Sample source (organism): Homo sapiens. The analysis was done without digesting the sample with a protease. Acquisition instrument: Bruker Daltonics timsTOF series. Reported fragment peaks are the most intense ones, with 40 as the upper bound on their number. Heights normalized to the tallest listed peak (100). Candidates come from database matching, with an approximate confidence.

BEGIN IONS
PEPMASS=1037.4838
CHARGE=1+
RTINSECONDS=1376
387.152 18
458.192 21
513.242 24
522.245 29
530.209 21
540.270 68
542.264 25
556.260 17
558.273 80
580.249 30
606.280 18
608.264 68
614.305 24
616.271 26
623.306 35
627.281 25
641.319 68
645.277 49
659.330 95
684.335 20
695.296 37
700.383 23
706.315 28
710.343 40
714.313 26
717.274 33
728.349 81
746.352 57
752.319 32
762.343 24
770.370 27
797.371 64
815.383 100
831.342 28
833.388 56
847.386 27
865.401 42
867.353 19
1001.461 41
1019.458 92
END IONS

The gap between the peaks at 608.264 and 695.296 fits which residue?
The two peaks differ by 87.032; this matches serine (S), residue mass 87.032.

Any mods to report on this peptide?
Modifications to report: none.

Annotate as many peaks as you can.
608.264 y5
695.296 y6 +S
752.319 y7 +G
865.401 y8 +L
558.273 b6
659.330 b7 +T
746.352 b8 +S
833.388 b9 +S
847.386 y8-H2O
540.270 b6-H2O
641.319 b7-H2O
728.349 b8-H2O
815.383 b9-H2O
1019.458 p-H2O

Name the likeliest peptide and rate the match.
{"ATLGSQTSSW": "99%"}